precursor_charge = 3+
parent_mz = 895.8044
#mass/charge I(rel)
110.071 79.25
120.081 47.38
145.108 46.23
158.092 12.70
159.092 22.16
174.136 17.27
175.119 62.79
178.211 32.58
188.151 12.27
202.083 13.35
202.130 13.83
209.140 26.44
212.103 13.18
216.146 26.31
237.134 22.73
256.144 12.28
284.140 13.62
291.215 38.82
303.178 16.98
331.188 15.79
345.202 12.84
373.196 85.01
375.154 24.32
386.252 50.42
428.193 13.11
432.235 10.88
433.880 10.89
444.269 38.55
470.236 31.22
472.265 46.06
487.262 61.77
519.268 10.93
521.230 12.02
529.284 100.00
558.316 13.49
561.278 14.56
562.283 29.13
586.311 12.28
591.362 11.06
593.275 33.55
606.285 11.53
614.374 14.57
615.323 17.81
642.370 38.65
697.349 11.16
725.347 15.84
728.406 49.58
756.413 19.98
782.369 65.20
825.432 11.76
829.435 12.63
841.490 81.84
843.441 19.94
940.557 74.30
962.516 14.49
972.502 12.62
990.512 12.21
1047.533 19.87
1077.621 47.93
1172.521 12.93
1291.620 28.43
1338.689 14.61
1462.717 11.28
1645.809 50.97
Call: [iTRAQ4plex]-GGNVGINSFGFGGSNVHVILQPNTR
Posterior probability: 99%
PTMs: an iTRAQ 4-plex tag on the N-terminus; Molecular formula: C115[13C]3H185N36[15N]O35; Theoretical neutral mass: 2684.3905 Da; Precursor error: +0.3 ppm; Bonds covered: 16 of 24; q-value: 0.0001; From protein: Fatty acid synthase (Fasn, P19096); Location: 385-409; Protein's organism: Mus musculus; Neutral mass: 2684.391 Da
Explained peaks: [(110.071, "immonium H"), (120.081, "immonium F"), (145.108, "tag ion"), (158.092, "y1-NH3"), (174.136, "a1"), (175.119, "y1"), (202.083, "int. NS"), (202.130, "b1"), (209.140, "int. VH-CO"), (212.103, "int. PN"), (237.134, "int. VH"), (345.202, "a3"), (373.196, "b3"), (444.269, "a4"), (470.236, "y4-NH3"), (472.265, "b4"), (487.262, "y4"), (529.284, "b5"), (614.374, "a6"), (615.323, "y5"), (642.370, "b6"), (728.406, "y6"), (756.413, "b7"), (825.432, "b8-H2O"), (841.490, "y7"), (843.441, "b8"), (940.557, "y8"), (962.516, "a9"), (972.502, "b9-H2O"), (990.512, "b9"), (1047.533, "b10"), (1077.621, "y9"), (1291.620, "b13-NH3")]

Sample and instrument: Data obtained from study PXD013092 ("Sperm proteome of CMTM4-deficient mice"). The biological material was derived from Mus musculus. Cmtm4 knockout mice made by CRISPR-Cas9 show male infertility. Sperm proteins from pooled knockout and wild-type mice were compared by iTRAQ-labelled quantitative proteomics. Sample details: material: sperm; itraq mix: Cmtm4 knockout and wild type. The digesting enzyme was trypsin. Source instrument: Q Exactive.